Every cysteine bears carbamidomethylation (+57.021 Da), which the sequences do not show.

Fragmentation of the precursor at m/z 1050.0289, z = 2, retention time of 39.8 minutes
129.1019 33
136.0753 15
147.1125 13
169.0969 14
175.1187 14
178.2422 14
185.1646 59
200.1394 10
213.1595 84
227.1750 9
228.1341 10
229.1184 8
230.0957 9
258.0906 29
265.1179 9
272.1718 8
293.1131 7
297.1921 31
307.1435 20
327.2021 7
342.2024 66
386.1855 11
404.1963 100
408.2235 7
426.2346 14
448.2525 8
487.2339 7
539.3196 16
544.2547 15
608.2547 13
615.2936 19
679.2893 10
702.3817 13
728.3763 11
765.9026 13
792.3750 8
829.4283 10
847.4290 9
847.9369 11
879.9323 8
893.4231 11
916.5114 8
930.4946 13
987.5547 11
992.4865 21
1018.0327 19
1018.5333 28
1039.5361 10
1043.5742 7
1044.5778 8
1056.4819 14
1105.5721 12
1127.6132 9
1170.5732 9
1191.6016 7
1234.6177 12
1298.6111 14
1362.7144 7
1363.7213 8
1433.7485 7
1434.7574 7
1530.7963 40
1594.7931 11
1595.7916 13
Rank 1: IVEYPAKEIYTLAGM(+15.99)PCK 99%
Formula: C95H151N21O28S2 | Theoretical neutral mass: 2098.0479 Da | Intensity explained: 84%
Fragment annotation:
404.1963: y3+
213.1595: b2+
342.2024: b3+
185.1646: a2+
1530.7963: y14-CH4SO+
129.1019: y1-H2O+
297.1921: internal PAK
258.0906: internal PC
1018.5333: prec-CH4SO++ isotope
992.4865: y9-CH4SO+
307.1435: y2+
615.2936: y6-CH4SO+
1018.0327: prec-CH4SO++
539.3196: internal PAKEI
544.2547: y5-CH4SO+
136.0753: imm Y
169.0969: internal PA
426.2346: internal PAKE
1298.6111: y11+
1056.4819: y9+
147.1125: y1+
702.3817: b12-NH3++
1595.7916: y14+ isotope
930.4946: b8+
608.2547: y5+
1105.5721: y10-CH4SO+
1234.6177: y11-CH4SO+
893.4231: y8+
728.3763: y7-CH4SO+
1594.7931: y14+
386.1855: y3-H2O+
679.2893: y6+
200.1394: internal AK
829.4283: y8-CH4SO+
230.0957: internal PC-CO
265.1179: internal YT
229.1184: internal VE
792.3750: y7+
1363.7213: y12-CH4SO+ isotope
1044.5778: b9+ isotope
1434.7574: y13-CH4SO+ isotope
487.2339: y4-CH4SO+
1362.7144: y12-CH4SO+
1433.7485: y13-CH4SO+
293.1131: internal EY
1043.5742: b9+

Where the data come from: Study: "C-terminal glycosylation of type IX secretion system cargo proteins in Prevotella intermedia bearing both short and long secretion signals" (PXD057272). Species sampled: Prevotella intermedia ATCC 25611 = DSM 20706. Sample details: strain: ATCC 25611; medium: brain-heart infusion and tryptic soy broth with hemin, vitamin K and cysteine; time: 24 h growth. The digesting enzyme was trypsin. Instrument: Orbitrap Fusion Lumos.